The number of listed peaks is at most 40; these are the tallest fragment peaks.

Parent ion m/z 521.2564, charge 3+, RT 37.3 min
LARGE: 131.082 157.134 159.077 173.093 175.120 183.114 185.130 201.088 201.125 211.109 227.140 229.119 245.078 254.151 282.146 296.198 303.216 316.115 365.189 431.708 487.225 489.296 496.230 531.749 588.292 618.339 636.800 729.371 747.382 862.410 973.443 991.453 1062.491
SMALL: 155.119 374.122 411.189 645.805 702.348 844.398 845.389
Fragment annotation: 157.134 internal AI-CO; 159.077 a2; 173.093 internal AE-CO; 175.120 y1; 183.114 internal IS-H2O; 185.130 internal AI; 201.088 internal AE; 201.125 internal IS; 245.078 internal ED; 282.146 b3-H2O; 303.216 y2; 316.115 internal AED; 365.189 y5-H2O++; 374.122 internal EDE; 431.708 y6++; 487.225 y7-H2O++; 489.296 y3; 496.230 y7++; 531.749 y8++; 588.292 y9++; 618.339 y4; 729.371 y5-H2O; 747.382 y5; 844.398 y6-H2O; 845.389 y6-NH3; 862.410 y6; 973.443 y7-H2O; 991.453 y7; 1062.491 y8
What it could be: {"N(deam)AISIAEDEEWKR": "almost certain, 98%"}
Theoretical neutral mass: 1560.7420 Da | Error: +3.4 ppm | Share of listed intensity explained: 76% | Bond coverage: 9 of 12 | Organism: Homo sapiens | Observed mass: 1560.747 Da | Stretches of unproven order: N1-S4

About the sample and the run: The sample was sourced from Homo sapiens. Protease: trypsin. The experiment used HCD for fragmentation.